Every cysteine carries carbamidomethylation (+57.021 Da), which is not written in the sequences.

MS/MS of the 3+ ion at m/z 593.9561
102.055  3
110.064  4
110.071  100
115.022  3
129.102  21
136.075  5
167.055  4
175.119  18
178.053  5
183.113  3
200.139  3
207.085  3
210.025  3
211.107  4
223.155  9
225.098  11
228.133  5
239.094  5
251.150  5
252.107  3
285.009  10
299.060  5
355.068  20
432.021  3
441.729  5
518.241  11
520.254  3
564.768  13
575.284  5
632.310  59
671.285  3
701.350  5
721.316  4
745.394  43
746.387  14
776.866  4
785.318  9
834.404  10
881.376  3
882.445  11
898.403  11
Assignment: LNSHM(+15.99)N(+0.98)ALHLGSQANR, probability 80%; another sequence or form, probability 20%
Observed mass: 1778.846 Da
Explained peaks: y1 +R = 175.12 | y5 = 575.28 | y6 +G = 632.31 | y7 +L = 745.39 | y8 +H = 882.45 | y8^2 = 441.73 | y14^2 = 776.87 | b2 +LN = 228.13 | b7 = 785.32 | b8 +L = 898.40 | b9^2 +H = 518.24 | b2-NH3 = 211.11 | b8-CH4SO = 834.40 | b8-NH3 = 881.38 | a2 = 200.14 | internal SH-H2O = 207.09 | internal LH-CO = 223.16 | internal SH = 225.10 | internal LH = 251.15 | Imm-H = 110.07

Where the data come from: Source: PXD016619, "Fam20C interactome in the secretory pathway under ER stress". Species: Homo sapiens. Sample details: strain: HepG2; material: cells; genotype: FLAG-tagged Fam20C overexpression; extract: anti-FLAG immunoprecipitation, in-gel digest. Enzyme: trypsin. The peptide ions were fragmented by HCD; the mass spectrometer was Q Exactive.